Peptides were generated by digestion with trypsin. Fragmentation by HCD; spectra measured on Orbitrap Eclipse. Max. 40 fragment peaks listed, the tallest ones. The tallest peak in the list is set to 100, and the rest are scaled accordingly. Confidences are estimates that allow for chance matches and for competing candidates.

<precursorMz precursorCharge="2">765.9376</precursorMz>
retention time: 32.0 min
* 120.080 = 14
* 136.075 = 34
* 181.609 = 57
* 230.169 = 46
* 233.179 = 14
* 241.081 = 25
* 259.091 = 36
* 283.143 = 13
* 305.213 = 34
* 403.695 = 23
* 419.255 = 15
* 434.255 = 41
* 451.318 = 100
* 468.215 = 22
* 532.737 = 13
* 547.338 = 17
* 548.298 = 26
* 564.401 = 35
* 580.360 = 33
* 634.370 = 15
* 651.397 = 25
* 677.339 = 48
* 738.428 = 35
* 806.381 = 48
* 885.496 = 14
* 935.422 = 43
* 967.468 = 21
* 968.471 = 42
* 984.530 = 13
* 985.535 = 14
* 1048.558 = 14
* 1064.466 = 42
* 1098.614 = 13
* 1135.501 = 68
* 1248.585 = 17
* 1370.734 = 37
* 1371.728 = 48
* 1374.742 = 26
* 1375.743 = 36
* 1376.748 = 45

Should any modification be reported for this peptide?
Yes, it is modified: a TMTpro tag on the N-terminus and a TMTpro tag on K8.

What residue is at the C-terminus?
K = lysine.

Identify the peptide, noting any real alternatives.
[TMTpro]-EISMSDLK[TMTpro] (prob. 0.99)

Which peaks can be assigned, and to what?
305.213 -> cleaved tag, 434.255 -> b1, 451.318 -> y1, 547.338 -> b2, 564.401 -> y2, 634.370 -> b3, 967.468 -> b6, 984.530 -> y6, 985.535 -> y6 isotope
Further peaks fit a co-eluting peptide: [TMTpro]-NEEEEEAIYFSAEK[TMTpro] (3+), giving 548.298 -> b2, 580.360 -> y2, 651.397 -> y3, 677.339 -> b3, 738.428 -> y4, 806.381 -> b4, 885.496 -> y5, 935.422 -> b5, 1048.558 -> y6, 1064.466 -> b6, 1135.501 -> b7, 1248.585 -> b8